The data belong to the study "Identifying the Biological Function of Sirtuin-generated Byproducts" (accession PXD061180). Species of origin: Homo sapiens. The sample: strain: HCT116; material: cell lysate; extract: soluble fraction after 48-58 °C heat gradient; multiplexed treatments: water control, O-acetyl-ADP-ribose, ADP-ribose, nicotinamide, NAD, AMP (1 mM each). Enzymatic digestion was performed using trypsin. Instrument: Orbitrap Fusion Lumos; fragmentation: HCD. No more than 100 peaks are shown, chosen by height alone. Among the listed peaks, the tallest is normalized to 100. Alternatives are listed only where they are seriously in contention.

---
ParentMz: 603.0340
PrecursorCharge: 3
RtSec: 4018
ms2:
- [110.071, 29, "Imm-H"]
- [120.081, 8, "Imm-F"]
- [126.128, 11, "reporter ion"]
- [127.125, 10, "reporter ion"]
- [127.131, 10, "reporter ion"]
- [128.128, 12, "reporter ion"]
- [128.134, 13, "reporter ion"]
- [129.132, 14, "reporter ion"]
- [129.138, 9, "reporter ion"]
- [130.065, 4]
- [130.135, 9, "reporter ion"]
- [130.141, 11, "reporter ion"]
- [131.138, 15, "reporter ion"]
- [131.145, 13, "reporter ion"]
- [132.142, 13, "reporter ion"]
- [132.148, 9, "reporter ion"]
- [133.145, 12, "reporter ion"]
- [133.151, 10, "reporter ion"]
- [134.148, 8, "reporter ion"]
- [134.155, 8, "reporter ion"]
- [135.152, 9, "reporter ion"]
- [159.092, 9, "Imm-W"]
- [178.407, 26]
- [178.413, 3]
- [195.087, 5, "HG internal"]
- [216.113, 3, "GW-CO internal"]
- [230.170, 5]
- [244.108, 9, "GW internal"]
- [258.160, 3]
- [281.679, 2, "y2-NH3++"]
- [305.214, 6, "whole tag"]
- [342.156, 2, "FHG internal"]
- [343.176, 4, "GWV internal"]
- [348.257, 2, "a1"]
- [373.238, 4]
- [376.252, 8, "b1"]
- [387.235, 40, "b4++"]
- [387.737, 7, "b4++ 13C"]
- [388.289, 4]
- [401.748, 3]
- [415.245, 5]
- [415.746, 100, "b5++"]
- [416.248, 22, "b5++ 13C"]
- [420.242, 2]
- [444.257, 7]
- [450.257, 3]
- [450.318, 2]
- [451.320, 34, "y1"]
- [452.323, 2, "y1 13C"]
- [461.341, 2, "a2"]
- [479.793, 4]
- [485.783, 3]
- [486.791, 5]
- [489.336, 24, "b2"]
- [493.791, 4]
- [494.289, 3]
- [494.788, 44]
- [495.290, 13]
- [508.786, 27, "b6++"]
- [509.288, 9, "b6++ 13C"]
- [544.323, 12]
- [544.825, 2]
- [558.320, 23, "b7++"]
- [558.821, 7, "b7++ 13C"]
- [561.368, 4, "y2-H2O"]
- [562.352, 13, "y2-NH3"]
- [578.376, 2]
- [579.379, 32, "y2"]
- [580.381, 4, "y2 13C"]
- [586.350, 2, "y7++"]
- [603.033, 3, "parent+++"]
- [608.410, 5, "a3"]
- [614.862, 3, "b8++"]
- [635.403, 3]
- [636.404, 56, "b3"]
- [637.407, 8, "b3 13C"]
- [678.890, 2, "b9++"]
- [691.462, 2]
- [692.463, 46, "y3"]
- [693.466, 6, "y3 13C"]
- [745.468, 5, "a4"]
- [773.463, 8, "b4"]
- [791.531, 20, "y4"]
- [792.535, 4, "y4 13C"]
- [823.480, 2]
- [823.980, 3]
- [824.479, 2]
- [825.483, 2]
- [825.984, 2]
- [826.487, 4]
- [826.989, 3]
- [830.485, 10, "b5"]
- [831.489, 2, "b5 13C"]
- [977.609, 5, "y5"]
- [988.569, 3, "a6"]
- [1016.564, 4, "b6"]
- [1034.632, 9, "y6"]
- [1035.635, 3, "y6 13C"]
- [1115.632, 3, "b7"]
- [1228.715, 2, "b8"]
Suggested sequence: (tmtpro)-AIFHGWVLQK(tmtpro)
Confidence: 99%
PTMs: a TMTpro tag on the N-terminus and a TMTpro tag on K10
Theoretical neutral mass: 1806.0802 Da
Intensity explained: 82%
Bonds covered: 9 of 9
Measured neutral mass: 1806.080 Da
Order not shown by the fragments: none